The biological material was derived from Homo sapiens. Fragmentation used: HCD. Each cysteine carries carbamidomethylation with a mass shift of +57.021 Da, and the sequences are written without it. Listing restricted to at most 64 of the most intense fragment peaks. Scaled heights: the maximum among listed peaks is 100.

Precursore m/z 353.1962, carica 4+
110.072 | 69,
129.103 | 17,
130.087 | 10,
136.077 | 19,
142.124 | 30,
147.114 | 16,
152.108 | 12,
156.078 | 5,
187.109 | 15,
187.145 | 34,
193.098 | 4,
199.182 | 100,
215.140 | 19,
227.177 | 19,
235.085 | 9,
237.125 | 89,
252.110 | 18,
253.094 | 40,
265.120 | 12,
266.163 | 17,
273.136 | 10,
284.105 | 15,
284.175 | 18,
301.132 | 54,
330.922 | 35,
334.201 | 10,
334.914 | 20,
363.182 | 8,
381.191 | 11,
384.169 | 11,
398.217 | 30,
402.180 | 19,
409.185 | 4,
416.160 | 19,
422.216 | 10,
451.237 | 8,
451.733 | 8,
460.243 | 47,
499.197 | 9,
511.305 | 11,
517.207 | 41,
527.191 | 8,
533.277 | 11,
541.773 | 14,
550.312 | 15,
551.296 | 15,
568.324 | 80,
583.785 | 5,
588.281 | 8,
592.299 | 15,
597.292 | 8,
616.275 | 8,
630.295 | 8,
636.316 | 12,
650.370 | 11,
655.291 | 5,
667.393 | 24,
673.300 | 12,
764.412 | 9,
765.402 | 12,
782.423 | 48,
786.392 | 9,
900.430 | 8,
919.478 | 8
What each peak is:
m/z 147.11: y1 +K
m/z 284.18: y2 +H
m/z 398.22: y3 +N
m/z 511.31: y4 +L
m/z 568.32: y5 +G
m/z 667.39: y6 +V
m/z 334.20: y6 2+
m/z 782.42: y7 +D
m/z 919.48: y8 +H
m/z 460.24: y8 2+
m/z 541.77: y9 2+ +Y
m/z 592.30: y10 2+ +T
m/z 227.18: b2 +IL
m/z 129.10: y1-H2O
m/z 130.09: y1-NH3
m/z 266.16: y2-H2O
m/z 381.19: y3-NH3
m/z 551.30: y5-NH3
m/z 650.37: y6-NH3
m/z 764.41: y7-H2O
m/z 765.40: y7-NH3
m/z 451.24: y8-H2O 2+
m/z 451.73: y8-NH3 2+
m/z 583.79: y10-NH3 2+
m/z 363.18: b6-H2O 2+
m/z 199.18: a2
m/z 187.15: int LT-CO
m/z 215.14: int LT
m/z 237.13: int TY-CO
m/z 252.11: int NH
m/z 253.09: int HD
m/z 265.12: int TY
m/z 273.14: int YH-CO
m/z 301.13: int YH
m/z 384.17: int TYH-H2O
m/z 402.18: int TYH
m/z 409.19: int HDVG
m/z 416.16: int YHD
m/z 422.22: int GLNH
m/z 517.21: int TYHD
m/z 110.07: H immonium
m/z 136.08: Y immonium
Top candidate: ILTYHDVGLNHK 0.99
Mods: none
Chemical formula: C64H100N18O18
Source protein: Protein NDRG4 (NDRG4, Q9ULP0)
Position in protein: 33-44
Species: Homo sapiens
Precursor neutral mass: 1408.756 Da